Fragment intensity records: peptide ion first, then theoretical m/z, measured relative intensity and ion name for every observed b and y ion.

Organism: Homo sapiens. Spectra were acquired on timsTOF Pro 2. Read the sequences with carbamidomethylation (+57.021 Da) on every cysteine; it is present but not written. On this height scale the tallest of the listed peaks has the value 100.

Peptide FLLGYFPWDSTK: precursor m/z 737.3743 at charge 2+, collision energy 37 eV
248.16	23	y2
261.16	68	b2
335.19	17	y3
374.24	28	b3
431.27	23	b4
450.22	16	y4
594.33	28	b5
636.30	30	y5
733.35	100	y6
741.40	33	b6
880.42	29	y7
1043.48	18	y8
1100.50	51	y9
1213.59	19	y10
1326.67	22	y11

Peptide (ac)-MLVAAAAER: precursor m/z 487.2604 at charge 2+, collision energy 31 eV
386.21	55	b3
457.25	53	b4
517.27	43	y5
588.31	100	y6
687.38	40	y7
800.46	9	y8

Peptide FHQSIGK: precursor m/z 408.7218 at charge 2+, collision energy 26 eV
204.13	22	y2
285.13	100	b2
317.22	32	y3
404.25	81	y4
413.19	59	b3
500.23	43	b4
532.31	41	y5
613.31	39	b5
669.37	67	y6
670.33	36	b6

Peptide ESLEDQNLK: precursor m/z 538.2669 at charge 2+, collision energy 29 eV
330.17	32	b3
374.24	31	y3
459.21	28	b4
502.30	15	y4
617.33	100	y5
746.37	54	y6
859.45	43	y7
946.48	23	y8

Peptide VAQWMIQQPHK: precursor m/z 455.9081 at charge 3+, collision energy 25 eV
284.17	12	y2
299.17	24	b3
319.17	30	y5^2
375.72	19	y6^2
381.22	100	y3
441.24	10	y7^2
485.25	6	b4
509.28	31	y4
534.28	28	y8^2
598.31	10	y9^2
616.29	16	b5
633.82	12	y10^2
637.34	81	y5
729.38	16	b6
750.43	44	y6
881.47	33	y7
1067.55	10	y8

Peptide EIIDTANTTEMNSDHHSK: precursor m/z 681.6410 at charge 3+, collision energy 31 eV
356.22	70	b3
478.21	72	y8^2
508.26	50	y4
572.29	20	b5
623.29	95	y5
700.80	83	y12^2
710.32	56	y6
736.32	69	y13^2
786.84	100	y14^2
844.35	80	y15^2
900.89	17	y16^2